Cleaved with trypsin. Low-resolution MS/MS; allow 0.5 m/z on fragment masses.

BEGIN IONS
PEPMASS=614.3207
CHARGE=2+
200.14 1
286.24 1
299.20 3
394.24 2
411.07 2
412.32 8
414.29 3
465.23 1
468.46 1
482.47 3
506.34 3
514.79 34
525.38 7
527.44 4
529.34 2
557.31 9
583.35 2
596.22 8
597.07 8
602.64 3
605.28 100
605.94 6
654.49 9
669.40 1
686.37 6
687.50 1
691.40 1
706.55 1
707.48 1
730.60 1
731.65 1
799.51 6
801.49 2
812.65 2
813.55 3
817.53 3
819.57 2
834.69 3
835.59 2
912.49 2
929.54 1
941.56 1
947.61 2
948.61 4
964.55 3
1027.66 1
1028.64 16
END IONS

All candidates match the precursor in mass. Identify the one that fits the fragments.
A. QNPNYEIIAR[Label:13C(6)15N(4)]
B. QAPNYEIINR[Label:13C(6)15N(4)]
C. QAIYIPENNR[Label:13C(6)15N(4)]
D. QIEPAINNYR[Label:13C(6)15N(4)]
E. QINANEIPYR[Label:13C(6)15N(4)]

Candidate B: QAPNYEIINR[Label:13C(6)15N(4)]. b and y ions with a match: 1 for A, 10 for B, 6 for C, 1 for D and 2 for E.

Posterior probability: 99%
Peaks accounted for: 605.28 p-H2O^2+ | 514.79 y8^2+ | 1028.64 y8 | 654.49 y5 | 557.31 b5-NH3 | 412.32 y3 | 525.38 y4 | 686.37 b6-NH3 | 299.20 y2 | 817.53 y6 | 912.49 b8-NH3 | 394.24 b4-NH3 | 929.54 b8 | 687.50 b6-NH3 iso1